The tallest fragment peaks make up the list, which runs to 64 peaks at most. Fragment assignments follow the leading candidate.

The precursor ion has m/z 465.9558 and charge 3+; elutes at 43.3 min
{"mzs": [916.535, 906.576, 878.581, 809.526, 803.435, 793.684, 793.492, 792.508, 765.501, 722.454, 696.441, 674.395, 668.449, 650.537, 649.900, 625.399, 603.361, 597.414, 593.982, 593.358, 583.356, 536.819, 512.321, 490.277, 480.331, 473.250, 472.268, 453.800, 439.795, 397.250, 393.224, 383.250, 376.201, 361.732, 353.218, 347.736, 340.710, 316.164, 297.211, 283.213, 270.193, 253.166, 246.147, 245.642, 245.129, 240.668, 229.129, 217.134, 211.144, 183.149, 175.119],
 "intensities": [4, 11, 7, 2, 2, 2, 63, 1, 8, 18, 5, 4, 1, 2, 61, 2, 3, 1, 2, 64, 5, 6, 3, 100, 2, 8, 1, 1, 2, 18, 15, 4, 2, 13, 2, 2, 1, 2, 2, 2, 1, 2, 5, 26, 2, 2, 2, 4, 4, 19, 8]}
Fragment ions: y1 +R at 175.119, y3 +FA at 393.224, y4 +P at 490.277, y4++ at 245.642, y5 +I at 603.361, y6 +A at 674.395, y7 +E at 803.435, y9++ +RL at 536.819, y10++ +L at 593.358, y11++ +I at 649.900, b2 +PI at 211.144, b4 +LR at 480.331, b4++ at 240.668, b5++ +L at 297.211, b6 +E at 722.454, b6++ at 361.732, b7 +A at 793.492, b7++ at 397.250, b8 +I at 906.576, y2-NH3 at 229.129, y3-NH3 at 376.201, y4-H2O at 472.268, y4-NH3 at 473.250, b6-NH3++ at 353.218, a2 at 183.149, a7 at 765.501, a8 at 878.581, internal PF-CO at 217.134, internal PF at 245.129, internal LR at 270.193, internal PFA at 316.164, internal LRLE at 512.321
Peptide call: PILRLEAIPFAR, confident
Explained intensity: 91%; Cleavages seen: 10 of 11; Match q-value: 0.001; Species: Akkermansia muciniphila; Measured neutral mass: 1394.846 Da; Peptide ends: one end was not made by the enzyme; Stretches of unproven order: F10-A11

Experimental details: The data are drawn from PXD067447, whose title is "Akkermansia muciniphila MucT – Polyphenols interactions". Sample origin: Akkermansia muciniphila ATCC BAA-835. Cell pellets lysed by sonication in Tris buffer, proteins reduced, alkylated and trypsin digested; peptides analysed by nanoLC-MS/MS on an nLC1000 with an Orbitrap Exploris 480. The sample: strain: MucT (ATCC BAA-835); material: cells; medium: basal medium; treatment: vehicle control; time: 21 h. Digestion of the proteins employed trypsin. Peptides were fragmented with HCD and the spectra were recorded on Orbitrap Exploris 480.